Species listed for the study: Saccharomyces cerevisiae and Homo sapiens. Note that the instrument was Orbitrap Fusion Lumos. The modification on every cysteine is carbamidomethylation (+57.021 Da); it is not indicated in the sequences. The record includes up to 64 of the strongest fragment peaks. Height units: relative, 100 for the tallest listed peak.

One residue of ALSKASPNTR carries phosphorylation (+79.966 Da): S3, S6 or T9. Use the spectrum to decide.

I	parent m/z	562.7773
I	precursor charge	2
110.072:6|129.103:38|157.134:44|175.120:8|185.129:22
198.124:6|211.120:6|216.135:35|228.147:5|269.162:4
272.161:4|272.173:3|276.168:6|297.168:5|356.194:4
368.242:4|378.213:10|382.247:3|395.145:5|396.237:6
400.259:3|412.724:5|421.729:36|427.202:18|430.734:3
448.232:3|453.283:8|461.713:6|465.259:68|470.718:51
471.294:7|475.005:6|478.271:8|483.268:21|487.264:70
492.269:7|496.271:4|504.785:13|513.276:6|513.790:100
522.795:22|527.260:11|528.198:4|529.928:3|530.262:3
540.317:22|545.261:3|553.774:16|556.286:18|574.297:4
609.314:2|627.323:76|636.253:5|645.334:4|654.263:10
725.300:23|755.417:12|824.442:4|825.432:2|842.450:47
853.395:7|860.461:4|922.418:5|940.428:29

The site is S6: ALSKAS[+79.9663]PNTR. A fit to y7 2+ at 427.202, y5 at 654.263 and y6 at 725.300 is obtained with S6 and not with S3. The assignment to S6 agrees with y2 at 276.168 and y4 at 487.264, while the assignment to T9 does not.

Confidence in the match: near certain, 99%
Peak identities: parent-H3PO4 2+ 513.79; y6-H3PO4 627.32; y4 487.26; y8 2+ 470.72; y8-H3PO4 842.45; a2 157.13; y8-H3PO4 2+ 421.73; SK internal 216.14; y8 940.43; y6 725.30; b6-H3PO4 540.32; b2 185.13; y5-H3PO4 556.29; y7 2+ 427.20; parent-H2O 2+ 553.77; y7-H3PO4 755.42; y9 2+ 527.26; y7-H3PO4 2+ 378.21; y5 654.26; y1 175.12; y9-H3PO4 2+ 478.27; b5-H2O 453.28; b5 471.29; y7 853.40; SK-H2O internal 198.12; y8-H2O 2+ 461.71; y2 276.17; y5-H2O 636.25; y8-H2O 922.42; b3 272.16; b4 400.26; b4-H2O 382.25